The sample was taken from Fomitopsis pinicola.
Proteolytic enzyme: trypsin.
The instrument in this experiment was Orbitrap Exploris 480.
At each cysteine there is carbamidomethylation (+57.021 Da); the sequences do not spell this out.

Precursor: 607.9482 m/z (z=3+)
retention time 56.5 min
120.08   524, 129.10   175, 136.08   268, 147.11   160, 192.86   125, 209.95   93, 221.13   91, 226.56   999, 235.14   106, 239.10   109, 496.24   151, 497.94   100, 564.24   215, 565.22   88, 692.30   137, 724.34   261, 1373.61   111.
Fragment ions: 147.11 -> y1, 496.24 -> y4, 724.34 -> y6, 564.24 -> b4, 692.30 -> b5, 129.10 -> y1-H2O, 120.08 -> imm(F), 136.08 -> imm(Y)
Peptide candidates:
1. YRDEQTGTFDLDSFK - 90%
PTMs: none | Elemental formula: C80H116N20O29 | Precursor mass error: +0.6 ppm | Share of listed intensity explained: 51% | Backbone bonds with an ion: 5 of 14 | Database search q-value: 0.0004 | Protein match: RNA helicase (FOMPIDRAFT_1045103, S8EL22) | Position in protein: 539-553 | Measured neutral mass: 1820.823 Da | Residues the ladder does not order: Y1-E4, T6-F9, D10-L11, D12-F14